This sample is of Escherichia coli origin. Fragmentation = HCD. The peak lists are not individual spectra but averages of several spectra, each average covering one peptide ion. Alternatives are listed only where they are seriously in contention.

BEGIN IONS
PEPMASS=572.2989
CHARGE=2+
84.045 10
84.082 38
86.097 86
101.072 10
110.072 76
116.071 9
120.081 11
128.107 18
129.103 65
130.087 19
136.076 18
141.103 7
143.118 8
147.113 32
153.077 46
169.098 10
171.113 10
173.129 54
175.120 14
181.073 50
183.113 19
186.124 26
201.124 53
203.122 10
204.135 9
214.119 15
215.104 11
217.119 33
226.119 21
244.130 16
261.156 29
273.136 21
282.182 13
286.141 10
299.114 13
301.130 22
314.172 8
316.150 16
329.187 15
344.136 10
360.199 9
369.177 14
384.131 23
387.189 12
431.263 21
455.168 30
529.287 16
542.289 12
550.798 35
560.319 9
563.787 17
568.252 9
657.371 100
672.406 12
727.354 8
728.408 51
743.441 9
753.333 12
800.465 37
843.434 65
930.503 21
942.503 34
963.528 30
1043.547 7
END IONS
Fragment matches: y1 = 147.113 | y2 = 261.156 | y4 = 431.263 | y6 = 672.406 | y7 = 743.441 | y8 = 800.465 | y9 = 963.528 | b1 = 181.073 | b2 = 344.136 | y1-H2O = 129.103 | y1-NH3 = 130.087 | y2-NH3 = 244.130 | b7-NH3 = 753.333 | a1 = 153.077 | p-NH3^2+ = 563.787 | imm Q-NH3 = 84.045 | imm K-NH3 = 84.082 | imm L/I = 86.097 | imm Q = 101.072 | imm H = 110.072 | imm Y = 136.076
Suggested sequence: (carb)-HYGALQGLNK
Probability: 99%
Lower-ranked matches: none close
Mods: carbamylation on the N-terminus | Molecular formula: C50H78N16O15 | Matched intensity: 41% | Bonds covered: 7 of 9 | Species: Escherichia coli | Order not shown by the fragments: L5-Q6, G7-L8